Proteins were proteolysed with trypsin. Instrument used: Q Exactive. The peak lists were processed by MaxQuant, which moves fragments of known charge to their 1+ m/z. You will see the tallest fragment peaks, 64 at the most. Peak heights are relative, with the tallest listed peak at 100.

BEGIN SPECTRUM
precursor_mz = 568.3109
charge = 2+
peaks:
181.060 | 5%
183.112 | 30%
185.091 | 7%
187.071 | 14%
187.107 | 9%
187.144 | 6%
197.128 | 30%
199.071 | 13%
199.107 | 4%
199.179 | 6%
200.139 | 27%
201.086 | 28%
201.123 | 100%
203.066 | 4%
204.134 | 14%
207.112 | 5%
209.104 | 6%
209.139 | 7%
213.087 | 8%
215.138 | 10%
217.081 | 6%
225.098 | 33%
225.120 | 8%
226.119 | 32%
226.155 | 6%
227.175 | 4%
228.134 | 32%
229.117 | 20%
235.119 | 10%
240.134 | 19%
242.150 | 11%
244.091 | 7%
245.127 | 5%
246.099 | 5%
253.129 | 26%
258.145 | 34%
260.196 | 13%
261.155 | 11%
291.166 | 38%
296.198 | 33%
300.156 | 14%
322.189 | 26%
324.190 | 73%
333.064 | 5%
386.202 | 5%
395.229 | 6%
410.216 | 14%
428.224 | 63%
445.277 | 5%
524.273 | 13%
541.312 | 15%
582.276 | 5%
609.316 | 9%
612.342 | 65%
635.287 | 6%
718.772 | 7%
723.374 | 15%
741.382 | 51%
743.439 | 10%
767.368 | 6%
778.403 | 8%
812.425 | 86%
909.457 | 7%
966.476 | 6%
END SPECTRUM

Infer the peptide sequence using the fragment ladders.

Neutral mass 1134.607 Da (precursor m/z 568.3109, 2+).

y fragments, read from the C-terminus, starting with one water and one proton (19.018):
y2 204.134: +185.116 = a gap consistent with G + K
y3 291.166: +87.032 = S
y4 428.224: +137.058 = H
y5 541.312: +113.088 = L/I
y6 612.342: +71.030 = A
y7 741.382: +129.040 = E
y8 812.425: +71.043 = A
Between the last y ion and the whole peptide (MH+): 323.19 = residues left unassigned

b series, read from the N-terminus, beginning at a proton (1.007):
b 225.120: +224.113 = residues left unassigned
b 324.190: +99.070 = V
b 395.229: +71.039 = A
b 524.273: +129.044 = E

Combined: {224.113}VAEALHS{185.116}. These steps give only the mass of each gap. L is written for L/I.

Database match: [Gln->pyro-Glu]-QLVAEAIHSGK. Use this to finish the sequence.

[Gln->pyro-Glu]-QL accounts for the 224.113 gap (calc. 224.116).
GK accounts for the 185.116 gap (calc. 185.116).
Peptide mass: 1134.603 Da (calculated).

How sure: very strong
Peak assignments: y(8) at 812.425, b(3) at 324.190, y(6) at 612.342, y(4) at 428.224, y(7) at 741.382, y(3) at 291.166, a(3) at 296.198, internal-HS at 225.098, a(2) at 197.128, internal-AE at 201.086, internal-AIH at 322.189, y(5) at 541.312, y(7)-H2O at 723.374, y(2) at 204.134, internal-VAE at 300.156, y(4)-H2O at 410.216, b(5) at 524.273, y(2)-NH3 at 187.107, b(2) at 225.120, b(4) at 395.229, b(2)-H2O at 207.112